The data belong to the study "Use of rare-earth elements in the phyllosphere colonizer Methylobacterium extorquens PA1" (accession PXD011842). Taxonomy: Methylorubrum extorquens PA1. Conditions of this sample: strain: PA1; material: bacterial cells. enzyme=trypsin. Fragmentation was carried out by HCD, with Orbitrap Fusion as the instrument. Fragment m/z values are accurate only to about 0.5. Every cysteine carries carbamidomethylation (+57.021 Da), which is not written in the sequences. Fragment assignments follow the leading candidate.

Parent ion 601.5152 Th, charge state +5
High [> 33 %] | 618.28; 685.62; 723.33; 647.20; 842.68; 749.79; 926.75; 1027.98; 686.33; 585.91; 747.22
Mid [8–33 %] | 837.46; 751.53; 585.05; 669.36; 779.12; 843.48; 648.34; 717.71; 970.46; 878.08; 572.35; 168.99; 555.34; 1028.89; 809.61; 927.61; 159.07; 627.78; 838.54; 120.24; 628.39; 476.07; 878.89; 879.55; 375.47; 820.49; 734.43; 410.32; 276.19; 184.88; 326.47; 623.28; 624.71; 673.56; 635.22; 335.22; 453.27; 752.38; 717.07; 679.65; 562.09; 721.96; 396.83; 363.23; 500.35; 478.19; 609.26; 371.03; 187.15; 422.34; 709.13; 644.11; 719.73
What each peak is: 749.79 y12(2+), 878.08 y14(2+) +AW, 585.91 y14(3+), 926.75 y15(2+) +P, 618.28 y15(3+), 970.46 y16(2+) +S, 647.20 y16(3+), 1027.98 y17(2+) +D, 723.33 y18(3+) +L, 747.22 y19(3+) +A, 572.35 b5, 669.36 b6 +P, 335.22 b6(2+), 837.46 b8 +PA, 476.07 b9(2+) +L, 555.34 b5-NH3, 820.49 b8-NH3, 685.62 y17(3+) or y11(2+), 842.68 y7 or y13(2+), 159.07 imm. W, 838.54 b8+i
Best match: NGDREPPALDSPAWKDWLLTELARPR, 99%
PTMs: none; Chemical formula: C134H207N39O40; Calculated mass: 3002.5363 Da; Share of listed intensity explained: 54%; Bonds covered: 9 of 25; Protein: Phosphoenolpyruvate carboxylase (ppc, A0A1S1P929); Protein's organism: Methylorubrum extorquens; Order taken from the database: N1-E5, A13-W14, K15-R26